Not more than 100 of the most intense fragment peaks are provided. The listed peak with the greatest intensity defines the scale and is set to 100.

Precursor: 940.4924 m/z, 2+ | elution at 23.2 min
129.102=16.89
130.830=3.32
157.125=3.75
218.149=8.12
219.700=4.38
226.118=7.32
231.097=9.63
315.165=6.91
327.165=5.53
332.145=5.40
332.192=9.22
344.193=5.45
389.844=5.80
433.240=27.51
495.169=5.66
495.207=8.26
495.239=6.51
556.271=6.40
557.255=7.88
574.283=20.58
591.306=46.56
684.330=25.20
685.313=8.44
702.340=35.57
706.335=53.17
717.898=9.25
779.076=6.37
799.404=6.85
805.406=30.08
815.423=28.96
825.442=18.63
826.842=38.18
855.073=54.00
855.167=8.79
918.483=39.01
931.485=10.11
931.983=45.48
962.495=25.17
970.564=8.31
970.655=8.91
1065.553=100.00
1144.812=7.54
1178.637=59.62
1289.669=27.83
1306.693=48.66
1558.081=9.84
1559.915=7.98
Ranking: {"TETNKQIFLVDSATNAK": "high, 99%"}
Molecular formula: C81H134N22O29
Calculated monoisotopic mass: 1878.9687 Da
Error: +0.8 ppm
Matched intensity: 78%
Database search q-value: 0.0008
Source protein: Ribosomal protein L3 (SS50377_14282, V6LM36)
Position in protein: 275-291
Protein's organism: Spironucleus salmonicida
Observed mass: 1878.970 Da
Order not shown by the fragments: T1-E2, S12-A13, A16-K17
Ions assigned:
- 129.102: y1-H2O
- 218.149: y2
- 231.097: b2
- 315.165: y3-NH3
- 332.145: b3
- 332.192: y3
- 344.193: internal-TNK
- 433.240: y4
- 556.271: b5-H2O
- 557.255: b5-NH3
- 574.283: b5
- 591.306: y6
- 684.330: b6-H2O
- 685.313: b6-NH3
- 702.340: b6
- 706.335: y7
- 717.898: y13 2+
- 805.406: y8
- 815.423: b7
- 825.442: y15 2+
- 918.483: y9
- 931.485: prec-H2O 2+
- 931.983: prec-NH3 2+
- 962.495: b8
- 1065.553: y10
- 1178.637: y11
- 1289.669: b11
- 1306.693: y12

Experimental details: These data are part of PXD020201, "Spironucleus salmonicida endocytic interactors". The sample was sourced from Spironucleus salmonicida. Sample details: extract: native anti-HA co-immunoprecipitation eluate. Protein digestion was performed with trypsin. Spectra from Orbitrap Fusion Lumos.